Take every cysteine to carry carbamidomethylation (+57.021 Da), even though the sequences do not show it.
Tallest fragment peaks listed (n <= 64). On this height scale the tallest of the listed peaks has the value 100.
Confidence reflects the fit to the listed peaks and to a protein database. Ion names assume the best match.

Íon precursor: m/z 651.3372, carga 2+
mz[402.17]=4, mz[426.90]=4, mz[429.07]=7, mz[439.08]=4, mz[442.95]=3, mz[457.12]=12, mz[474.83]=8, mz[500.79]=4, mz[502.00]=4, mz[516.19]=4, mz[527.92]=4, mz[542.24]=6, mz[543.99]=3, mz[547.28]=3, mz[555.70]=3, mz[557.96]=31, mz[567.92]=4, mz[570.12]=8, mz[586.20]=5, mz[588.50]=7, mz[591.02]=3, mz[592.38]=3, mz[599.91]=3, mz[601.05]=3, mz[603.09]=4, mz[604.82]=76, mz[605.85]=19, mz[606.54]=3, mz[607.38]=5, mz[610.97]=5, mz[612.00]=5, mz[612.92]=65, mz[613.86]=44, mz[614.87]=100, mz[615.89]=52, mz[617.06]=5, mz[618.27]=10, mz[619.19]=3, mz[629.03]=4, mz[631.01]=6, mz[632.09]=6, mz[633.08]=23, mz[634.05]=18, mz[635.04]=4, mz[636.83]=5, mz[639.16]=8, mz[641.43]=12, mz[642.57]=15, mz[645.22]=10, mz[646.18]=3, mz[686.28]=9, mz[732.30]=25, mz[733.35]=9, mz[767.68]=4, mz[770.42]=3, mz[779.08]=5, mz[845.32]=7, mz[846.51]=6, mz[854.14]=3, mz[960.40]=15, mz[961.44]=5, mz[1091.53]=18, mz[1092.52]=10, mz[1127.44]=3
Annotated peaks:
* 402.17 = y3
* 429.07 = a4
* 439.08 = b4-H2O
* 457.12 = b4
* 639.16 = b6-H2O
* 642.57 = precursor-H2O++
* 645.22 = y5
* 646.18 = y5 M+1
* 686.28 = a7
* 732.30 = y6
* 733.35 = y6 M+1
* 845.32 = y7
* 960.40 = y8
* 961.44 = y8 M+1
* 1091.53 = y9
* 1092.52 = y9 M+1
* 1127.44 = b10
ID: PLMDLSGWNIR, probability 90%
Chemical formula: C58H92N16O16S; Mass error: +0.0 ppm; Explained intensity: 21%; Bond coverage: 7 of 10; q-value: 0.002; Observed mass: 1300.660 Da; Order not shown by the fragments: P1-L2, G7-W8, N9-I10

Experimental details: Peptides were generated by digestion with trypsin. The spectra were recorded with CID fragmentation. Fragment m/z values are accurate only to about 0.5.